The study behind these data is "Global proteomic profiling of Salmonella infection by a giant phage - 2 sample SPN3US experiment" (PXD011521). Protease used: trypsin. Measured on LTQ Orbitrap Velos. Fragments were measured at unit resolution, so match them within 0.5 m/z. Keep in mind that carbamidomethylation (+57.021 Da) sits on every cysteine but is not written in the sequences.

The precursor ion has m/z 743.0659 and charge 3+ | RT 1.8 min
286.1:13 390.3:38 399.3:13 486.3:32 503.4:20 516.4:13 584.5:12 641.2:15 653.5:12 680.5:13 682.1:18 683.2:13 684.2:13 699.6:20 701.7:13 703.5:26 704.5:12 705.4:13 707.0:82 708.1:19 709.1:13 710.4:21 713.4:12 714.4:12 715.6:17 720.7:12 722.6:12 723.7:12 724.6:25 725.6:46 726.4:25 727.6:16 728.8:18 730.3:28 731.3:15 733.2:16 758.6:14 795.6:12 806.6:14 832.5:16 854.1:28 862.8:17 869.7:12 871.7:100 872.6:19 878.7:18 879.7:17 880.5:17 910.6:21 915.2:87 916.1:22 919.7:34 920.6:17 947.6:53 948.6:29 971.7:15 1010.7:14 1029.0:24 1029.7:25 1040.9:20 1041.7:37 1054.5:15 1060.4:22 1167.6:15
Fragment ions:
390.3 → y3 +GWK
503.4 → y4 +I
703.5 → y6 +SL
832.5 → y7 +E
947.6 → y8 +D
715.6 → y12^2+
871.7 → y15^2+ +PTN
915.2 → y16^2+ +S
971.7 → y17^2+ +L
286.1 → b3 +GLD
399.3 → b4 +L
486.3 → b5 +S
1054.5 → b10
1167.6 → b11 +L
584.5 → b11^2+
641.2 → b12^2+ +I
806.6 → b15^2+ +DES
919.7 → b17^2+ +LI
704.5 → y6 M+1
948.6 → y8 M+1
Best hit: GLDLSPTNE[Methyl]LLIDESLIGWK (confidence 75%); other (confidence 25%)